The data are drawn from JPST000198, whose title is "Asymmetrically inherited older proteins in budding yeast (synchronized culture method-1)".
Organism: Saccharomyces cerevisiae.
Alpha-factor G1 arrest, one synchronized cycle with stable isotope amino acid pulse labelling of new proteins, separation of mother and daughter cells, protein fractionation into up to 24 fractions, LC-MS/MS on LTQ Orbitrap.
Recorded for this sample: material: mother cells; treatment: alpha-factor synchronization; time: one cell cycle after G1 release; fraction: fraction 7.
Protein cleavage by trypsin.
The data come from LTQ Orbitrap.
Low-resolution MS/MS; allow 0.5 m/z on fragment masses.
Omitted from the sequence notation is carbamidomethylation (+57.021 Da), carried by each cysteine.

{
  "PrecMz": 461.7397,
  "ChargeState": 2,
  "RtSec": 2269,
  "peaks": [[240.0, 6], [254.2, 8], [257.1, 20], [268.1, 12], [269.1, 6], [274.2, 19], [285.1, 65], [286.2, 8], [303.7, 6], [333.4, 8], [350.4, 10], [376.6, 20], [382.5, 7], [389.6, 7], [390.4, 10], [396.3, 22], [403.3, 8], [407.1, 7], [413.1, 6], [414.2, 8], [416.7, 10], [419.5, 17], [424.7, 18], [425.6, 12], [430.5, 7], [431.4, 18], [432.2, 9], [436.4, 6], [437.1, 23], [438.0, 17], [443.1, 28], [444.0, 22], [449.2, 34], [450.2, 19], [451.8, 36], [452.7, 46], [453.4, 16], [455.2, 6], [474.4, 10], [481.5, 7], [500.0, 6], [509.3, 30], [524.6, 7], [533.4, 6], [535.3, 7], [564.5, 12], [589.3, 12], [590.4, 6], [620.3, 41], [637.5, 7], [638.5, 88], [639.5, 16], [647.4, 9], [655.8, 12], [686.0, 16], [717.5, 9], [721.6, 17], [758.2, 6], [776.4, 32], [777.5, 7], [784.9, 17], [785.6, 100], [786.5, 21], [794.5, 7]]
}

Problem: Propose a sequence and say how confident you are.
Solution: HFELGGEK[+6.0201]
P(correct): 95%
Other contenders: none found

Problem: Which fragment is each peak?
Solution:
| m/z | ion |
|---|---|
| 509.3 | y5 |
| 638.5 | y6 |
| 785.6 | y7 |
| 285.1 | b2 |
| 414.2 | b3 |
| 257.1 | a2 |
| 396.3 | y4 or b3-H2O |
| 452.7 | precursor-H2O 2+ |
| 639.5 | y6 isotope |
| 786.5 | y7 isotope |

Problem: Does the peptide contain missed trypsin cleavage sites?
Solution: No site was missed.

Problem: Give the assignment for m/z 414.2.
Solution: Peak m/z 414.2 -> b3: the first 3 residues (HFE), charge 1+.

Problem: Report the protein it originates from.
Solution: Large ribosomal subunit protein eL42A (RPL42A, P0CX27), residues 90 to 97.